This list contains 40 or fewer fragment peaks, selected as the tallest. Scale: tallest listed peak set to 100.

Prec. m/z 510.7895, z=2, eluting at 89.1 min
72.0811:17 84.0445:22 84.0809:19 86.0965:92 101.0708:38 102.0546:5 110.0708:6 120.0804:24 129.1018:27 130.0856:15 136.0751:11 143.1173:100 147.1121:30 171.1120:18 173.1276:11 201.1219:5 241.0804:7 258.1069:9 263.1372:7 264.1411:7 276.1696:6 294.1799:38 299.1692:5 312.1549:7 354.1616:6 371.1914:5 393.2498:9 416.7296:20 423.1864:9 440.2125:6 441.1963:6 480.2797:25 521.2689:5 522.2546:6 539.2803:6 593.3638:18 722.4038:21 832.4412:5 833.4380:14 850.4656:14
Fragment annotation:
147.1121 → y1 +K
294.1799 → y2 +F
393.2498 → y3 +V
480.2797 → y4 +S
593.3638 → y5 +L
722.4038 → y6 +E
850.4656 → y7 +Q
171.1120 → b2 +GL
299.1692 → b3 +Q
129.1018 → y1-H2O
130.0856 → y1-NH3
276.1696 → y2-H2O
833.4380 → y7-NH3
416.7296 → y7-H2O++
143.1173 → a2
173.1276 → LS-CO internal
201.1219 → LS internal
258.1069 → QE internal
371.1914 → LQE internal
72.0811 → immonium V
84.0445 → immonium E-H2O
84.0809 → immonium K-NH3
86.0965 → immonium L/I
101.0708 → immonium Q
102.0546 → immonium E
120.0804 → immonium F
Best match: GLQELSVFK (very high)
Theoretical neutral mass: 1019.5651 Da | Explained intensity: 87% | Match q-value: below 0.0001 | Protein: SCRIB (MEDL_5101, A0A8S3Q6B9) | Residues: 1117-1125 | Protein's organism: Mytilus edulis | Order taken from the database: G1-L2

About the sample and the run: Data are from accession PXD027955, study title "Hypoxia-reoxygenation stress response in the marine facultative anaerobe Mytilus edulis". Sampled organism(s): Mytilus edulis. The digest was prepared with trypsin. Which instrument? Q Exactive.